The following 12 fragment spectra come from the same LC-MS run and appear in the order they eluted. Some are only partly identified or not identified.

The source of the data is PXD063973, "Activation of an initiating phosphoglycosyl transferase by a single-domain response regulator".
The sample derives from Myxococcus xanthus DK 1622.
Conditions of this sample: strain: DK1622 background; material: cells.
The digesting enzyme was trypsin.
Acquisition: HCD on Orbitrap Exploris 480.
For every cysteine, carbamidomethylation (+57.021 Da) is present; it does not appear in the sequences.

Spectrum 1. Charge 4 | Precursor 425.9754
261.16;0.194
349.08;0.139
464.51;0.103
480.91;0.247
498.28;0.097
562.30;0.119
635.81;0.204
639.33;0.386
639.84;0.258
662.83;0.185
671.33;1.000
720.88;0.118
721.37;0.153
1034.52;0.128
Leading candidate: IFVAM(ox)EHANKDGKPK
Estimated confidence: very likely, 90%
Error: +0.5 ppm
Matched intensity: 78%
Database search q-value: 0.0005
Organism: Myxococcus xanthus
Fragment assignments: 261.16 is b2, 480.91 is y13^3, 562.30 is y10^2, 635.81 is y11^2, 639.33 is y12-64^2, 662.83 is y12-17^2, 671.33 is y12^2, 720.88 is y13^2, 721.37 is y13^2+i

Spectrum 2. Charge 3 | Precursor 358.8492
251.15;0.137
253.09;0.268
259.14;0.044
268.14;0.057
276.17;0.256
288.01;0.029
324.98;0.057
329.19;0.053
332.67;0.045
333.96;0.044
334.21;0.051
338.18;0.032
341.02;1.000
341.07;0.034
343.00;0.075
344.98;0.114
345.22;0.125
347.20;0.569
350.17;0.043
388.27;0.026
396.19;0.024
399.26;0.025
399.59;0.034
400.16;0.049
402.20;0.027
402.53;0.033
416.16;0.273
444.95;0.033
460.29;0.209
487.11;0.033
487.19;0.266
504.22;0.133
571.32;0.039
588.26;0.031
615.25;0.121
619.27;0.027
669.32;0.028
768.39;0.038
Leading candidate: DHYAQLATR
Estimated confidence: near certain, 99%
Error: +0.3 ppm
Matched intensity: 47%
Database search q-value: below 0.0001
Organism: Myxococcus xanthus
Fragment assignments: 253.09 is b2, 259.14 is y2-17, 276.17 is y2, 329.19 is y3-18, 347.20 is y3, 416.16 is b3, 460.29 is y4, 487.19 is b4, 571.32 is y5-17, 615.25 is b5

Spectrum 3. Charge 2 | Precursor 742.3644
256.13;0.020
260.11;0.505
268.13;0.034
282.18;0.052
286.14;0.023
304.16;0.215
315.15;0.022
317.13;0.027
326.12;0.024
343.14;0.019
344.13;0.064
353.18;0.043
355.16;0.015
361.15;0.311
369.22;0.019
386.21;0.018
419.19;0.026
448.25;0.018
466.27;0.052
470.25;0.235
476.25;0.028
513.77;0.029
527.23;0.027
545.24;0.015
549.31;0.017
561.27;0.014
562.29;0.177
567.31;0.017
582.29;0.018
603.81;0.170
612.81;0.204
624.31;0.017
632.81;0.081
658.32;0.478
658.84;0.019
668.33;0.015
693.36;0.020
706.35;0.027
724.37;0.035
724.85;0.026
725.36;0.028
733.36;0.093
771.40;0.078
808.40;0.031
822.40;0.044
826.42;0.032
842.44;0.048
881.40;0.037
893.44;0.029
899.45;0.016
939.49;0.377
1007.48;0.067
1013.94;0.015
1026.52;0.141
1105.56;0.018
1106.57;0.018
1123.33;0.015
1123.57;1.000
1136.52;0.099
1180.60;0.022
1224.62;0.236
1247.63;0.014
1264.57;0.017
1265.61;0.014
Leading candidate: MQTPSPALPAADER
Estimated confidence: near certain, 99%
Error: +0.4 ppm
Matched intensity: 86%
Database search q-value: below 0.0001
Organism: Myxococcus xanthus
Fragment assignments: 256.13 is internal SPA, 260.11 is b2, 268.13 is internal TPS-18, 282.18 is internal PAL, 286.14 is internal TPS, 304.16 is y2, 343.14 is b3-18, 344.13 is b3-17, 353.18 is internal PSPA, 355.16 is internal PAAD, 361.15 is b3, 369.22 is internal SPAL, 386.21 is y7^2, 419.19 is y3, 466.27 is internal PSPAL, 470.25 is y9^2, 513.77 is y10^2, 527.23 is b5-18, 545.24 is b5, 561.27 is y5, 562.29 is y11^2, 603.81 is y12-18^2, 612.81 is y12^2, 658.32 is y6, 668.33 is y13-17^2, 733.36 is p-18^2, 771.40 is y7, 808.40 is b8-18, 826.42 is b8, 842.44 is y8, 939.49 is y9, 1026.52 is y10, 1105.56 is y11-18, 1106.57 is y11-18+i, 1123.57 is y11, 1224.62 is y12

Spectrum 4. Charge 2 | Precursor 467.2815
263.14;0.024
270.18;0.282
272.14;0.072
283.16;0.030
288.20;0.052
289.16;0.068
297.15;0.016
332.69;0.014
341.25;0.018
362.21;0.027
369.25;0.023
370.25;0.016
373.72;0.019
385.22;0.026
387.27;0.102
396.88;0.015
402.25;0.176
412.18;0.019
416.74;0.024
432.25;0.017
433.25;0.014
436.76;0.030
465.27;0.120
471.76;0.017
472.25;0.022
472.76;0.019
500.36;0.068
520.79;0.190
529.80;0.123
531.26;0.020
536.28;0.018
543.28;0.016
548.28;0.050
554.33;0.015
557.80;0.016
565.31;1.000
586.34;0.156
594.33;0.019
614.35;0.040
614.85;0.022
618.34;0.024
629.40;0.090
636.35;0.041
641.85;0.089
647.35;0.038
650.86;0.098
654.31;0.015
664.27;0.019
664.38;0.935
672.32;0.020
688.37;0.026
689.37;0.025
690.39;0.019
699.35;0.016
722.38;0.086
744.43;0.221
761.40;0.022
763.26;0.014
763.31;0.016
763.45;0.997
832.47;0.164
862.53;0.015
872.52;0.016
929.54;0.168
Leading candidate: AVVVYLNR
Estimated confidence: near certain, 99%
Error: +4.4 ppm
Matched intensity: 61%
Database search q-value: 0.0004
Organism: Myxococcus xanthus
Fragment assignments: 263.14 is internal VY, 270.18 is b3, 272.14 is y2-17, 283.16 is y4^2, 289.16 is y2, 332.69 is y5^2, 341.25 is a4, 362.21 is internal VVY, 369.25 is b4, 373.72 is y6-17^2, 385.22 is y3-17, 402.25 is y3, 548.28 is y4-17, 565.31 is y4, 647.35 is y5-17, 664.38 is y5, 763.45 is y6

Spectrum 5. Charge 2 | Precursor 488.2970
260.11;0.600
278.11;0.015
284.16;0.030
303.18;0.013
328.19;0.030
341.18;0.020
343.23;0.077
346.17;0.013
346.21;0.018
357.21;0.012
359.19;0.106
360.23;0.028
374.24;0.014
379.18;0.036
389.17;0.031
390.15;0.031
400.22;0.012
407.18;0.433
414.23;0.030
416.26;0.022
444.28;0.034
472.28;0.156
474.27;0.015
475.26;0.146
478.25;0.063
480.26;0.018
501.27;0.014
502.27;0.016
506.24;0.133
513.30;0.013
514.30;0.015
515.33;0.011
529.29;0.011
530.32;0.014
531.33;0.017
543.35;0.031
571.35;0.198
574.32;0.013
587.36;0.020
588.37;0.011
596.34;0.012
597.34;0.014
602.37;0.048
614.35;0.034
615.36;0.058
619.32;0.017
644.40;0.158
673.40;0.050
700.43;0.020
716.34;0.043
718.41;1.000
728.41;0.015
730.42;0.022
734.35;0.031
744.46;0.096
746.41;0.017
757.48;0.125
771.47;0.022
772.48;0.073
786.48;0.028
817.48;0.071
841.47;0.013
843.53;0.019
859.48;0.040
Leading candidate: AFITVTPVK
Estimated confidence: very likely, 90%
Error: -0.6 ppm
Matched intensity: 11%
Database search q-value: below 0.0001
Organism: Myxococcus xanthus
Fragment assignments: 343.23 is y3, 444.28 is y4, 514.30 is b5-18, 543.35 is y5, 615.36 is b6-18, 644.40 is y6, 730.42 is b7, 757.48 is y7
Likely interfering peptide: CVFVIDPK/2 at m/z 489.26, with 260.11 is b2, 359.19 is y3, 407.18 is b3, 472.28 is y4, 506.24 is b4, 571.35 is y5, 718.41 is y6, 734.35 is b6, 817.48 is y7

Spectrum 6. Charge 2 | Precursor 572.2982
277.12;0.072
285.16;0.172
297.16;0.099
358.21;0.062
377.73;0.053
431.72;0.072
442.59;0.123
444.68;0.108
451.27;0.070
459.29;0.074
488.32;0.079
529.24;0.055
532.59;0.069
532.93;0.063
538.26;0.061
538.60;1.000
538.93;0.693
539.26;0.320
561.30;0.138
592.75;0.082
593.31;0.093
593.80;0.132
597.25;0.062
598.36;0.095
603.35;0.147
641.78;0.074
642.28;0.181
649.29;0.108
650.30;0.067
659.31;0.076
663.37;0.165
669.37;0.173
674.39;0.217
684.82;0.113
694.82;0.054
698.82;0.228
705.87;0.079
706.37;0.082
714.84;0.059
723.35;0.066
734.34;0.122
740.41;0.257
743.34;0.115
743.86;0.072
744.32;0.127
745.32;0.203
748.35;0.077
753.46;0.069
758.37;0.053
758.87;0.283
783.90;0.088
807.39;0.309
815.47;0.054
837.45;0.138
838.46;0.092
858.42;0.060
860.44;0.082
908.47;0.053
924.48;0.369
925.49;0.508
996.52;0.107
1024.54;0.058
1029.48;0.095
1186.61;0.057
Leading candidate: FAGQAAFLYR
Estimated confidence: very likely, 90%
Error: -4.7 ppm
Matched intensity: 13%
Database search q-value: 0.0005
Organism: Myxococcus xanthus
Fragment assignments: 451.27 is y3, 529.24 is b6-17, 669.37 is y5, 740.41 is y6, 908.47 is y8-17, 925.49 is y8, 996.52 is y9

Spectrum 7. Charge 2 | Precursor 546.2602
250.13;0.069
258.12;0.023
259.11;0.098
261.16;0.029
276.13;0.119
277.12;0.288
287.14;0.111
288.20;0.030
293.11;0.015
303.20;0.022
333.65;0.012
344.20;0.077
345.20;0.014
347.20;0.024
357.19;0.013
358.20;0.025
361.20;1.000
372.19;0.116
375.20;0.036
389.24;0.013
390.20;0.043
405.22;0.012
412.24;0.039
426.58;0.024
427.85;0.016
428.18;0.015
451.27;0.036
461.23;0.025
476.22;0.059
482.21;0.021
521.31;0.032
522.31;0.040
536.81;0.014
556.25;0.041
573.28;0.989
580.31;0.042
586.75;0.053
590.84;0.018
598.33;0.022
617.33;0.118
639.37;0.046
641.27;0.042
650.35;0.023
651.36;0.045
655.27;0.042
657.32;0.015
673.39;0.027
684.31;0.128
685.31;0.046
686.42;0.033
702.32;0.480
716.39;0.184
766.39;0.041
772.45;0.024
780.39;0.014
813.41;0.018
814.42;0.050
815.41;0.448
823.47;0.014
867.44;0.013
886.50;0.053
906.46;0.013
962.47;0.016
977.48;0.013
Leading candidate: EFIEPDWR
Estimated confidence: near certain, 99%
Error: -2.3 ppm
Matched intensity: 68%
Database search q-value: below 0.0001
Organism: Myxococcus xanthus
Fragment assignments: 259.11 is b2-18, 261.16 is internal FI, 277.12 is b2, 287.14 is y4^2, 361.20 is y2, 372.19 is b3-18, 390.20 is b3, 476.22 is y3, 556.25 is y4-17, 573.28 is y4, 684.31 is y5-18, 702.32 is y5, 815.41 is y6, 962.47 is y7
Likely interfering peptide: GFAVVAEEIR/2 at m/z 545.80, with 276.13 is b3, 288.20 is y2, 617.33 is y5, 716.39 is y6, 886.50 is y8

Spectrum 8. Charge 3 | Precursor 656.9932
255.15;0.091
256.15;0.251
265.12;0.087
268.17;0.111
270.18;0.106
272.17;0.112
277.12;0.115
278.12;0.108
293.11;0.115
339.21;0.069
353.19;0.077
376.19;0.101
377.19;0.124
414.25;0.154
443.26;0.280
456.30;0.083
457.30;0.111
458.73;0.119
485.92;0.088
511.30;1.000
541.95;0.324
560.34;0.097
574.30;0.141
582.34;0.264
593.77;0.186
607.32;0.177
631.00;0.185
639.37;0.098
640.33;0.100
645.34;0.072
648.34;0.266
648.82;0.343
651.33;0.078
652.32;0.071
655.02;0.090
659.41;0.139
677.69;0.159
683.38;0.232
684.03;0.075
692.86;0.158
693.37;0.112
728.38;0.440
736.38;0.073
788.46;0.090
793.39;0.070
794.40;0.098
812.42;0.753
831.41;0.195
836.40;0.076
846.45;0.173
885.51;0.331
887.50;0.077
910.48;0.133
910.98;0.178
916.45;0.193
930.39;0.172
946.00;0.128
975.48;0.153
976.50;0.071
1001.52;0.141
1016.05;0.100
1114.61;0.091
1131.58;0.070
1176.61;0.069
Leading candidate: ILYEMEGM(ox)TPEVATGALK
Estimated confidence: likely, 65%
Runners-up: ILYEM(ox)EGMTPEVATGALK (long shot, 25%)
The site of the modification is ambiguous.
Organism: Myxococcus xanthus
Fragment assignments under the best match: 443.26 is y9^2, 560.34 is y6, 651.33 is y13-18^2, 659.41 is y7, 788.46 is y8, 836.40 is b7, 885.51 is y9
Likely interfering peptide: RGQGPETTIVHHAAPAPVAASVGVEYTAPAAPR/5 at m/z 656.55, with 272.17 is y2, 414.25 is y4, 511.30 is y5, 582.34 is y6, 846.45 is y8, 1131.58 is y11

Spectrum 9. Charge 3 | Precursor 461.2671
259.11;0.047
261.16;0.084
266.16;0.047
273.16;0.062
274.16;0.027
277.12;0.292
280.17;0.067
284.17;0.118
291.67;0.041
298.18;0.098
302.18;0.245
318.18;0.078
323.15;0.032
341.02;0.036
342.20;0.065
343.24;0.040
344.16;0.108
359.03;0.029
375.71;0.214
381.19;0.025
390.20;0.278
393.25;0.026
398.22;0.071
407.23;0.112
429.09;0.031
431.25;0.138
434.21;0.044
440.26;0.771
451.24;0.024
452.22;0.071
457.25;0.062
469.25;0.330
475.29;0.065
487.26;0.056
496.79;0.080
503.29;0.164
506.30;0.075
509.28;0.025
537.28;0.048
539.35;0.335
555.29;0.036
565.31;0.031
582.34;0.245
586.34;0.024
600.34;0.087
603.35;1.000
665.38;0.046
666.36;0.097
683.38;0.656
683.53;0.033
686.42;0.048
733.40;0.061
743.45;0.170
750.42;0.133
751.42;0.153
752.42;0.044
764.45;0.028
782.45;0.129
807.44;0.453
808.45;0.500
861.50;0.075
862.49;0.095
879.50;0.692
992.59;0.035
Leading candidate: IDPLMVLLPTNR
Estimated confidence: very likely, 90%
Error: -0.3 ppm
Matched intensity: 14%
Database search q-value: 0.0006
Organism: Myxococcus xanthus
Fragment assignments: 291.67 is y5-18^2, 298.18 is a3, 390.20 is y3, 469.25 is y4-18, 487.26 is y4, 582.34 is y5-18, 600.34 is y5, 764.45 is b7-18, 782.45 is b7, 992.59 is b9

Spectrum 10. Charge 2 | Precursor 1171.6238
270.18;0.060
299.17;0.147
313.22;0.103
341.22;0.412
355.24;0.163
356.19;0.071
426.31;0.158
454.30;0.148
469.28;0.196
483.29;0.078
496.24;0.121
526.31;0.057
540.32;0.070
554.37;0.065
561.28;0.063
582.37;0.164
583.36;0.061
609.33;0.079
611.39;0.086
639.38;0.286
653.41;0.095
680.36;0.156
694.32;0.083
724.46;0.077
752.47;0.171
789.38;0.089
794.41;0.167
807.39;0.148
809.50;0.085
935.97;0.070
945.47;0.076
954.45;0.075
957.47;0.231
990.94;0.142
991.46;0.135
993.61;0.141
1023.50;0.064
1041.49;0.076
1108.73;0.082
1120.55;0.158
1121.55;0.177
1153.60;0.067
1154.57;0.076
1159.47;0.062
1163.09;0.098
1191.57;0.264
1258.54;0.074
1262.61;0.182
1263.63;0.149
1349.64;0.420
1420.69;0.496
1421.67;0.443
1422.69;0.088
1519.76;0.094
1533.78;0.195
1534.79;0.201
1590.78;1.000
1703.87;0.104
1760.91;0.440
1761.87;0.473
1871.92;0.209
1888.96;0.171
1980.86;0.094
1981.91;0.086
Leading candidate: IAVGIQGIGLASAAYYNALDYAK
Estimated confidence: near certain, 99%
Error: +0.5 ppm
Matched intensity: 67%
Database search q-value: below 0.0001
Organism: Myxococcus xanthus
Fragment assignments: 270.18 is internal VGI, 299.17 is internal GIQ, 313.22 is a4, 341.22 is b4, 355.24 is internal IGLA, 426.31 is a5, 454.30 is b5, 496.24 is y4, 582.37 is b6, 609.33 is y5, 611.39 is a7, 639.38 is b7, 680.36 is y6, 752.47 is b8, 794.41 is y7, 809.50 is b9, 935.97 is y18-18^2, 957.47 is y8, 993.61 is b11, 1120.55 is y9, 1121.55 is y9+i, 1163.09 is p-17^2, 1191.57 is y10, 1262.61 is y11, 1349.64 is y12, 1420.69 is y13, 1533.78 is y14, 1534.79 is y14+i, 1590.78 is y15, 1703.87 is y16, 1760.91 is y17, 1871.92 is y18-17, 1888.96 is y18

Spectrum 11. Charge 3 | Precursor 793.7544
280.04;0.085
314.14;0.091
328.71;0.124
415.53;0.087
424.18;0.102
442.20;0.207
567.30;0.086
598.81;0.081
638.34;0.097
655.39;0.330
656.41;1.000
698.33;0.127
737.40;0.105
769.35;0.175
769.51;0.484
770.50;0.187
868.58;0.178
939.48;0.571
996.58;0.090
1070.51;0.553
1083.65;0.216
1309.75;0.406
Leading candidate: MPPGAMLAVAMPESQVLPLLTGR
Estimated confidence: toss-up, 60%
Fragment assignments: 314.14 is internal PES, 328.71 is y6^2, 442.20 is internal PESQ, 567.30 is internal PPGAML, 655.39 is y12^2, 656.41 is y6, 698.33 is b7, 939.48 is b10, 1070.51 is b11, 1083.65 is y10, 1309.75 is y12

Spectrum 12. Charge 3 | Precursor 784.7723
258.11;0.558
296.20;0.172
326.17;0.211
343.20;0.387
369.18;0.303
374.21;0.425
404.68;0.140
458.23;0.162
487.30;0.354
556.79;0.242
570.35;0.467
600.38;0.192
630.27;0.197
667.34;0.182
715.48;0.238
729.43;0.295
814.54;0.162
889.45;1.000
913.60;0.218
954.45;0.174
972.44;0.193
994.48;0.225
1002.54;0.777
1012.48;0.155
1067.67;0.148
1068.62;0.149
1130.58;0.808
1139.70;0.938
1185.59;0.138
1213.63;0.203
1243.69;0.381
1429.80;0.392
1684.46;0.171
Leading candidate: ESGLAQVADTLQPEVVLLAVTAK
Estimated confidence: very likely, 90%
Error: +0.1 ppm
Matched intensity: 35%
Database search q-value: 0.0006
Organism: Myxococcus xanthus
Fragment assignments: 326.17 is internal PEV, 343.20 is internal TLQ, 369.18 is b4-18, 458.23 is b5, 570.35 is y11^2, 667.34 is b7-18, 715.48 is y7, 814.54 is y8, 913.60 is y9, 954.45 is b10-18, 1068.62 is y21^2, 1139.70 is y11, 1213.63 is b12
Likely interfering peptide: ADAISGDPVVSVIQLCELLAQR/3 at m/z 785.41, with 258.11 is b3, 374.21 is y3, 487.30 is y4, 600.38 is y5, 630.27 is b7, 729.43 is y6, 889.45 is y7, 1002.54 is y8, 1243.69 is y10